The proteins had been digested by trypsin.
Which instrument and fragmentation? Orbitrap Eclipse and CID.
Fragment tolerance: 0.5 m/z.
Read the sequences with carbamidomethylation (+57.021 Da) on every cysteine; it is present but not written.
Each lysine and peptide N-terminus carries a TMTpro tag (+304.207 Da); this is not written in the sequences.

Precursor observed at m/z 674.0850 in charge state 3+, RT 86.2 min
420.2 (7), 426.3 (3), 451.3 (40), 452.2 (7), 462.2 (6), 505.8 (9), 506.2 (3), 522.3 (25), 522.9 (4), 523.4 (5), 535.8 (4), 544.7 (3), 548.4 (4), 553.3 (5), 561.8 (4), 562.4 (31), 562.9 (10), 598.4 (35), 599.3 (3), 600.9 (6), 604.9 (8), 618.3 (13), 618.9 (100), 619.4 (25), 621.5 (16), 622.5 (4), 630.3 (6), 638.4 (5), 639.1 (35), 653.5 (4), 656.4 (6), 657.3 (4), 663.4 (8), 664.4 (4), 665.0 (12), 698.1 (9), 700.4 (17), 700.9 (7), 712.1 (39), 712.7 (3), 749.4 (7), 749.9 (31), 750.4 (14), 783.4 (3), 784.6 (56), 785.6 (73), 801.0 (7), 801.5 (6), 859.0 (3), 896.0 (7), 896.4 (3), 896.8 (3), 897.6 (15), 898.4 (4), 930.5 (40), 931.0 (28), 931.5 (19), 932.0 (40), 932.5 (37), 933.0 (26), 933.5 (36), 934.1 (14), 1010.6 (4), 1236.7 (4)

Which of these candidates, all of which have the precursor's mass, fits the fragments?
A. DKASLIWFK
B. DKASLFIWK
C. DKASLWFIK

Best fit: A
The counts of b and y ions that match are 15 for A, 11 for B and 10 for C.

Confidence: very high, 99%
Marked peaks: b6(2+) at 618.9, b8(2+) at 785.6, y3 at 784.6, y1 at 451.3, b7(2+) at 712.1, y2 at 598.4, b5(2+) at 562.4, y4 at 897.6, b4(2+) or y5(2+) at 505.8, y8(2+) at 801.0, y1 13C at 452.2, b1 at 420.2, y4 13C at 898.4, b6 at 1236.7, y2 13C at 599.3